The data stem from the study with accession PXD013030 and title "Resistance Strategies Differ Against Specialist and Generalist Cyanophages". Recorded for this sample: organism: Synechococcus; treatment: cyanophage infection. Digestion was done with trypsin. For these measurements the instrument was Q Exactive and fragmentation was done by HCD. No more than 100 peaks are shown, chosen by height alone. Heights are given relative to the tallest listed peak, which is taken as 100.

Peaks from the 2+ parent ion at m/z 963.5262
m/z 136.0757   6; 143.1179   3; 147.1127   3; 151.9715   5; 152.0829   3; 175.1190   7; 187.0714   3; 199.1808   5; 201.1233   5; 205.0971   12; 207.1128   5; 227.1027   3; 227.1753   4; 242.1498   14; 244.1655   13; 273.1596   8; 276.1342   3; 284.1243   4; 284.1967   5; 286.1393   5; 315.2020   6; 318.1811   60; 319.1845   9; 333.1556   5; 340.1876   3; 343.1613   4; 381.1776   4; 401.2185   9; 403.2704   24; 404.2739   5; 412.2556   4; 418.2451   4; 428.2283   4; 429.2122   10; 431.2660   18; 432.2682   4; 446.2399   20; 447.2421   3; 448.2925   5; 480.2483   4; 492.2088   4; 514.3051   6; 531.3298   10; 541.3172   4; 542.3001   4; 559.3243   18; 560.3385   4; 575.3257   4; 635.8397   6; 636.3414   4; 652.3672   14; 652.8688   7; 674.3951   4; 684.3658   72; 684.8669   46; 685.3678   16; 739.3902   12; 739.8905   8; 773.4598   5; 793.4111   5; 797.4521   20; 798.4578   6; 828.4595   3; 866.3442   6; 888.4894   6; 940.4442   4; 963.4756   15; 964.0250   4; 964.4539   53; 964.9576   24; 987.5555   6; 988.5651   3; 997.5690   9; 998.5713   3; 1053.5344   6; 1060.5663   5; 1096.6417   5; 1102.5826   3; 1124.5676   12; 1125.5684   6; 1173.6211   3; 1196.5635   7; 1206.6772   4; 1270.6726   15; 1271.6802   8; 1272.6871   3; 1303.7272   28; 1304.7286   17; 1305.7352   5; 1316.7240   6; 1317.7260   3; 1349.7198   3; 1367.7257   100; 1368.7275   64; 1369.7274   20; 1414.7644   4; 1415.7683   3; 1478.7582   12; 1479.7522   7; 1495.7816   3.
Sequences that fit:
#1 FGLIQPPADVDVVM[Oxidation]IAPK (99%)
Mods: oxidation on M14
Formula: C89H144N20O25S
Mass error: +2.4 ppm
Explained intensity: 69%
Assigned peaks:
147.11 y1
187.07 int(AD)
199.18 int(LI-CO)
205.10 b2
227.18 int(LI)
242.15 int(IQ)
244.17 y2
284.12 int(PAD)
284.20 int(GLI)
286.14 int(ADV)
315.20 y3
318.18 b3
319.18 b3 M+1
381.18 int(PPAD)
403.27 a4
404.27 a4 M+1
412.26 int(GLIQ)
431.27 b4
432.27 b4 M+1
480.25 int(PPADV)
531.33 a5
541.32 b5-H2O
542.30 b5-NH3
559.32 b5
575.33 y5
635.84 y12++
636.34 y12++ M+1
652.37 y13-CH4SO++
652.87 y13-CH4SO++ M+1
674.40 y6
684.37 y13++
684.87 y13++ M+1
685.37 y13++ M+2
739.39 y14-H2O++
739.89 y14-H2O++ M+1
773.46 y7
888.49 y8
987.56 y9
988.57 y9 M+1
1102.58 y10
1173.62 y11
1206.68 y12-CH4SO
1270.67 y12
1271.68 y12 M+1
1272.69 y12 M+2
1303.73 y13-CH4SO
1304.73 y13-CH4SO M+1
1305.74 y13-CH4SO M+2
1349.72 y13-H2O
1367.73 y13
1368.73 y13 M+1
1369.73 y13 M+2
1478.76 y14-NH3
1479.75 y14-NH3 M+1
1495.78 y14